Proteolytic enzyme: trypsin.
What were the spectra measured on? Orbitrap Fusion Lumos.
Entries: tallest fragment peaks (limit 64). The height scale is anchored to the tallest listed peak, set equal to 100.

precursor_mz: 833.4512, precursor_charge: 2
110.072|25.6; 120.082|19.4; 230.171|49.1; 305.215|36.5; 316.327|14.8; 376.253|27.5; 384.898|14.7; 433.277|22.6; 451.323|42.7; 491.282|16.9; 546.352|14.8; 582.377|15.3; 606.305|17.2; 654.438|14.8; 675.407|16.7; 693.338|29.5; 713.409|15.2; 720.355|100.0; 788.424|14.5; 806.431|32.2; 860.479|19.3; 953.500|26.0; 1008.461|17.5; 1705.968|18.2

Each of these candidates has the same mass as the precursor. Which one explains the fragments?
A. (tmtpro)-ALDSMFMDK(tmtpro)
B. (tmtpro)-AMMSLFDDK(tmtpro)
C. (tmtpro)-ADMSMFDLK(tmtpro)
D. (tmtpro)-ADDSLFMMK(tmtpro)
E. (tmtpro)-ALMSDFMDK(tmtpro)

Answer: D
Matched fragment ions of the b and y series: 2 for A, 2 for B, 3 for C, 9 for D and 2 for E.

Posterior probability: 0.99
What each peak is:
immonium F 120.08
cleaved tag 305.22
b1 376.25
y1 451.32
b2 491.28
b3 606.31
b4 693.34
y3 713.41
b5-18 788.42
b5 806.43
y4 860.48
b6 953.50